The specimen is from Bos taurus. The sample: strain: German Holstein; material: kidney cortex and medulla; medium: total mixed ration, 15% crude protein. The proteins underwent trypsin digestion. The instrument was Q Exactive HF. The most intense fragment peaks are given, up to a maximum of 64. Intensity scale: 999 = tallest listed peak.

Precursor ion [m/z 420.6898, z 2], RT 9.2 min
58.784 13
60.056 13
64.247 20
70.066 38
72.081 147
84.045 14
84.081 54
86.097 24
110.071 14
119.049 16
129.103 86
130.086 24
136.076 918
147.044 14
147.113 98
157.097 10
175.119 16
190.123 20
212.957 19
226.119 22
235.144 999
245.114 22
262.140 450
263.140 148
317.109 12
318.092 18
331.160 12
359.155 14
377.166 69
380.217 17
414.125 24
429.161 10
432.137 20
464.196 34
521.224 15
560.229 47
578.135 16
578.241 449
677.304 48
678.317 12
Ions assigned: 72.081 imm(V), 84.081 imm(K-17), 129.103 y1-18, 130.086 y1-17, 136.076 imm(Y), 147.113 y1, 157.097 internal VG, 235.144 a2, 245.114 y2-17, 262.140 y2, 263.140 b2, 317.109 internal GGSN(deam), 318.092 internal SN(deam)D, 359.155 y3-18, 377.166 y3, 464.196 y4, 521.224 y5, 560.229 y6-18, 578.241 y6, 677.304 y7
Peptide call: YVGGSN(deam)DK
Probability: 0.99
Alternatives: none
Chemical formula: C35H53N9O15
Calculated mass: 839.3661 Da
Precursor mass error: -1.3 ppm
Bonds covered: 7 of 7
Neutral mass: 839.365 Da
Order taken from the database: none